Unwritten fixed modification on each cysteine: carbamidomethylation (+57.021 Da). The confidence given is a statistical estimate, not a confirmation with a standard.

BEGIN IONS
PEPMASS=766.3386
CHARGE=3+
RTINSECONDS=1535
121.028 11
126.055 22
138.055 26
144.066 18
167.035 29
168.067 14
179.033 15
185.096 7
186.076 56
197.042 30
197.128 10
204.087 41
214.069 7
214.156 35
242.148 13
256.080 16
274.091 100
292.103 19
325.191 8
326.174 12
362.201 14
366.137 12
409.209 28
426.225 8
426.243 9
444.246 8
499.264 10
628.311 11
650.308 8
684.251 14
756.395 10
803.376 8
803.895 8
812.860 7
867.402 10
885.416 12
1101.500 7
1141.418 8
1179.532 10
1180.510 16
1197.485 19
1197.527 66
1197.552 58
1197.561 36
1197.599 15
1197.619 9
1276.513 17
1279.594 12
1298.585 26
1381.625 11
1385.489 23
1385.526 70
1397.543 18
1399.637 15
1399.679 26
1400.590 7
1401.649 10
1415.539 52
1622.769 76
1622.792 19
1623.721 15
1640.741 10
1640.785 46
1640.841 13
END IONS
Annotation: HexNAc fragment oxonium = 138.055, HexNAc fragment oxonium = 144.066, HexNAc-2H2O oxonium = 168.067, HexNAc-H2O oxonium = 186.076, HexNAc oxonium = 204.087, a2 = 214.156, b2 = 242.148, NeuAc-H2O oxonium = 274.091, NeuAc oxonium = 292.103, b3-H2O = 325.191, b3-NH3 = 326.174, y3 = 362.201, HexHexNAc oxonium = 366.137, b4-H2O = 426.243, b4 = 444.246, y4 = 499.264, y5 = 628.311, b7 = 756.395, y7-H2O = 867.402, b8 = 885.416, y10-H2O = 1179.532, y10-NH3 = 1180.510, y10 = 1197.552, b11 = 1279.594, y11 = 1298.585, y12-H2O = 1381.625, y12 = 1399.637, Y0 = 1640.785
ID: QITTPSQEQEHSQK with O-linked sugar of composition HexNAc1Hex1NeuAc1 (+656.228 Da); the site is not settled
ID confidence: 90%

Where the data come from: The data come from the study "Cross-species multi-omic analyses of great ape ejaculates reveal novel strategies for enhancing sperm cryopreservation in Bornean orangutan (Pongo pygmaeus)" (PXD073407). Species in the dataset: Pan troglodytes and Pongo pygmaeus. The peptides result from digestion with trypsin. Which instrument? Orbitrap Fusion.